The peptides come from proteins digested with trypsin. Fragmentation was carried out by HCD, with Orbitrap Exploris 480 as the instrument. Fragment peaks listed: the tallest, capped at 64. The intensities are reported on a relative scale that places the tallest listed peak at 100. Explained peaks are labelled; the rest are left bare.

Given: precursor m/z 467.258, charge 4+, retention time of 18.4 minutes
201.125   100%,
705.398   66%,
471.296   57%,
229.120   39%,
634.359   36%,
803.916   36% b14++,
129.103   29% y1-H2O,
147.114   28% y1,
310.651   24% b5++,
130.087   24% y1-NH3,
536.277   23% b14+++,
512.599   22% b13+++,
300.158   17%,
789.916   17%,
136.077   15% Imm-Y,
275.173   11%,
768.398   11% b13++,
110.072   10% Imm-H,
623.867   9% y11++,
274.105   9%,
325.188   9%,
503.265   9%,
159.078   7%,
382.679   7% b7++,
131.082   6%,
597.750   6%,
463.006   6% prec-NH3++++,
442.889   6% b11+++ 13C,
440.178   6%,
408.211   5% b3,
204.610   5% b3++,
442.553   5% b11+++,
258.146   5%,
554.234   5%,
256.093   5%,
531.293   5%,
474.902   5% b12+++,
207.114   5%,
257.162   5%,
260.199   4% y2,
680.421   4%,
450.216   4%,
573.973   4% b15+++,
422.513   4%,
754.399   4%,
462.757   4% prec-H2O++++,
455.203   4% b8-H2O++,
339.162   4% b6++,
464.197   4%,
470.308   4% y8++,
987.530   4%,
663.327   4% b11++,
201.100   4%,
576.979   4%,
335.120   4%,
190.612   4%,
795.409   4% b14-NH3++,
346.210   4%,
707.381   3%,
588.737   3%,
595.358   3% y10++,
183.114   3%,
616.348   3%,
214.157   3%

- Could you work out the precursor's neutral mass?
  1865.003 Da. Working: subtract the proton mass 1.00728 from the m/z, then multiply by 4.

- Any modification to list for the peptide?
  The answer is no.

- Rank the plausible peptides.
  HRNPDGSYLERPIALK
Assignment confidence: very high

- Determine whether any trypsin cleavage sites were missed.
  Cleavage did not occur after R2; the total is 1.

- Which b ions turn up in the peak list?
  b3, b5, b6, b7, b11, b12, b13, b14 and b15.